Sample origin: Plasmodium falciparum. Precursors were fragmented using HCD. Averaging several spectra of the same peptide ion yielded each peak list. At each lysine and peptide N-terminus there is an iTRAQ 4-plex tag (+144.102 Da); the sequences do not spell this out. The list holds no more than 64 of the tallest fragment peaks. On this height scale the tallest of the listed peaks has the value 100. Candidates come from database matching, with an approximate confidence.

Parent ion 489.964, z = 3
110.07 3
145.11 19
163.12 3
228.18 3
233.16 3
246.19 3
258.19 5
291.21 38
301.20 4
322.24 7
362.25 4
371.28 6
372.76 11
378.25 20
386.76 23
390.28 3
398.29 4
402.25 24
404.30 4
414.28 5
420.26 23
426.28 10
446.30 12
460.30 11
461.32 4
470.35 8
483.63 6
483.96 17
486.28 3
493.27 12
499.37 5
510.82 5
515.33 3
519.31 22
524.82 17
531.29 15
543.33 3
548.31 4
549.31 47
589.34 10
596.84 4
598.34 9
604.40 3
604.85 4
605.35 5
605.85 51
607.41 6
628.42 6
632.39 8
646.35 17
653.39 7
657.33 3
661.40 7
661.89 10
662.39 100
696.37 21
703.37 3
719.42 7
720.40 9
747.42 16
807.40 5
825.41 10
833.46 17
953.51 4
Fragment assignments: y1 = 291.21, y2 = 420.26, y3 = 549.31, y4 = 696.37, y5 = 825.41, y7^2 = 605.85, b1 = 258.19, b2 = 371.28, b3^2 = 322.24, b4^2 = 386.76, b5^2 = 460.30, b6^2 = 524.82, b7^2 = 589.34, y2-H2O = 402.25, y3-H2O = 531.29, y5-H2O = 807.40, y7-H2O^2 = 596.84, b4-NH3^2 = 378.25, parent-H2O^3 = 483.96, IKE internal = 515.33, IKEF internal = 662.39, intact tag = 145.11
Sequence: LIKEFEEK - firm, 99%
Calculated monoisotopic mass: 1466.8710 Da
Backbone bonds with an ion: 7 of 7